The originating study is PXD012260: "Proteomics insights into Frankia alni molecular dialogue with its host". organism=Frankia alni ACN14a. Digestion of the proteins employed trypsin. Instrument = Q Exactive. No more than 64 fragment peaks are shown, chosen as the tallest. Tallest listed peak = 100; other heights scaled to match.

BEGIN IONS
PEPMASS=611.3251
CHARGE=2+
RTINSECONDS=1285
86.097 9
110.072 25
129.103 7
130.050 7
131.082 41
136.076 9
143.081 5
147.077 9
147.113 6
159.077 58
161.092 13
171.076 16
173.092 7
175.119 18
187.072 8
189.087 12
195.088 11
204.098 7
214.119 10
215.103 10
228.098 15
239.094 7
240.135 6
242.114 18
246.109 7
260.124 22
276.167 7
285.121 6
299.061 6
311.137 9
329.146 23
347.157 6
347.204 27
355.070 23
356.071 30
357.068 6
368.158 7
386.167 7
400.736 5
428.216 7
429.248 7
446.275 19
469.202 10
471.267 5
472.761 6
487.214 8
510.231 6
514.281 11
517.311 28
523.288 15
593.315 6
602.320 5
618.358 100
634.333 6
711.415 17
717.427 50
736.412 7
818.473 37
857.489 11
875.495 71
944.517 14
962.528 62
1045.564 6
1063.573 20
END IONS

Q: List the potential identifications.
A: SATSGTVTAVATR
Confidence in the match: almost certain, 99%

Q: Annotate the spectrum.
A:
  175.119 y1 +R
  276.167 y2 +T
  347.204 y3 +A
  446.275 y4 +V
  517.311 y5 +A
  618.358 y6 +T
  717.427 y7 +V
  818.473 y8 +T
  875.495 y9 +G
  962.528 y10 +S
  1063.573 y11 +T
  159.077 b2 +SA
  260.124 b3 +T
  347.157 b4 +S
  429.248 y4-17
  400.736 y8-18^2+
  857.489 y9-18
  944.517 y10-18
  472.761 y10-18^2+
  1045.564 y11-18
  523.288 y11-18^2+
  242.114 b3-18
  329.146 b4-18
  386.167 b5-18
  487.214 b6-18
  131.082 a2
  602.320 p-18^2+
  161.092 internal TS-28
  171.076 internal TS-18
  173.092 internal AT
  189.087 internal TS
  228.098 internal TSG-18
  246.109 internal TSG